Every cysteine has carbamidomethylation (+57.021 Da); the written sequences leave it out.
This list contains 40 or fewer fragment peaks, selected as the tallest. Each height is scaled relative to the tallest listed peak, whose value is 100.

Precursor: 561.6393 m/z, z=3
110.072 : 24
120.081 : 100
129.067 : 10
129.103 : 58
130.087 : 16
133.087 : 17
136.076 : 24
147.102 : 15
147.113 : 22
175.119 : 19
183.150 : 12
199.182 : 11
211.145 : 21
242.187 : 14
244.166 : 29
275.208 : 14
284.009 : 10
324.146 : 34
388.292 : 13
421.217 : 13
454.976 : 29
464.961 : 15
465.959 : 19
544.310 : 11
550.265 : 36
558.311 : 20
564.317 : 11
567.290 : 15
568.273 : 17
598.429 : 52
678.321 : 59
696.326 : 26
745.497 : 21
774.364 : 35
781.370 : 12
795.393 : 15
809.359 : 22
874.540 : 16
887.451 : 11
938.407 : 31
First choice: RTYEQMEFPLLKK
P(correct): 99%
Other contenders: nothing close
Elemental formula: C77H123N19O21S
Precursor error: +5.9 ppm
Organism: Homo sapiens
Fragment annotation:
110.072 : 24 [n/a]
120.081 : 100 [F immonium]
129.067 : 10 [n/a]
129.103 : 58 [y1-H2O]
130.087 : 16 [y1-NH3]
133.087 : 17 [n/a]
136.076 : 24 [Y immonium]
147.102 : 15 [n/a]
147.113 : 22 [y1]
175.119 : 19 [n/a]
183.150 : 12 [internal-PL-CO]
199.182 : 11 [n/a]
211.145 : 21 [internal-PL]
242.187 : 14 [internal-LK]
244.166 : 29 [n/a]
275.208 : 14 [y2]
284.009 : 10 [n/a]
324.146 : 34 [n/a]
388.292 : 13 [y3]
421.217 : 13 [b3]
454.976 : 29 [n/a]
464.961 : 15 [n/a]
465.959 : 19 [n/a]
544.310 : 11 [n/a]
550.265 : 36 [b4]
558.311 : 20 [y9-H2O++]
564.317 : 11 [n/a]
567.290 : 15 [n/a]
568.273 : 17 [n/a]
598.429 : 52 [y5]
678.321 : 59 [b5]
696.326 : 26 [n/a]
745.497 : 21 [y6]
774.364 : 35 [n/a]
781.370 : 12 [a6]
795.393 : 15 [n/a]
809.359 : 22 [b6]
874.540 : 16 [y7]
887.451 : 11 [n/a]
938.407 : 31 [b7]

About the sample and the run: Taxonomy: Homo sapiens. The protease used was trypsin. Peptide fragmentation: HCD.